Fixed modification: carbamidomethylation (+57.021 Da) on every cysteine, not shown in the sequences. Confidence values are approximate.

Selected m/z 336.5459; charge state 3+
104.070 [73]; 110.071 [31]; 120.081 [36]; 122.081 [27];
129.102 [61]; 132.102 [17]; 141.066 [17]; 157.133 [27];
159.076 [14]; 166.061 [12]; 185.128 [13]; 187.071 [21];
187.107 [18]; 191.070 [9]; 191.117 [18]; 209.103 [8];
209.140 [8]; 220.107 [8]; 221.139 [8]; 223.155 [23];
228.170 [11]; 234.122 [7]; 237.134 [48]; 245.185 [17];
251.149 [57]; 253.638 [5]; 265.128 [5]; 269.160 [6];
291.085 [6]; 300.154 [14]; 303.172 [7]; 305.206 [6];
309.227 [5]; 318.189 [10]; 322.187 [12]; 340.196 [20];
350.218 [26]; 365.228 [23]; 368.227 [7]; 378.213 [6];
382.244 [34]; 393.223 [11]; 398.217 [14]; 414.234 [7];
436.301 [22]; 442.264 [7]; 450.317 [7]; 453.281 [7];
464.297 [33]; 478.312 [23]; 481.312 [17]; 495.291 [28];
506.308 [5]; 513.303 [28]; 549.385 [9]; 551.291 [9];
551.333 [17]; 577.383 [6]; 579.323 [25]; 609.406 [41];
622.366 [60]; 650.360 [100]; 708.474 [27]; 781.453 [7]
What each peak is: y_1 at 132.102, y_2 at 245.185, y_3 at 382.244, y_4 at 481.312, y_5 at 609.406, y_5(2+) at 305.206, y_6 at 708.474, b_2 at 185.128, b_3 at 300.154, a_2 at 157.133, immonium H at 110.071
Assignment: LADVKVHIL
Match confidence: 0.99
Lower-ranked matches: none
Monoisotopic mass: 1006.6175 Da
Mass error: -1.6 ppm
Bond coverage: 7 of 8
Neutral mass: 1006.616 Da
Residues whose order the peaks leave open: L1-A2

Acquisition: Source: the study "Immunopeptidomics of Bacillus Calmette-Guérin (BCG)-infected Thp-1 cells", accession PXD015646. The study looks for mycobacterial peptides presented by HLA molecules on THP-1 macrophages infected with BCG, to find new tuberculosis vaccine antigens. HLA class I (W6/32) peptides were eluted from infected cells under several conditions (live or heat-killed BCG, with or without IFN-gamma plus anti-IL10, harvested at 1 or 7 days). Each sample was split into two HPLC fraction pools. Sample details: organism: Homo sapiens infected with Mycobacterium bovis BCG; strain: THP-1; material: macrophage-like cells (PMA-differentiated); treatment: infection with BCG-GFP; extract: HLA class I-bound peptides (W6/32 immunoprecipitation); fraction: pooled even HPLC fractions. Prep note: protease digestion skipped. Acquired on Orbitrap Fusion Lumos.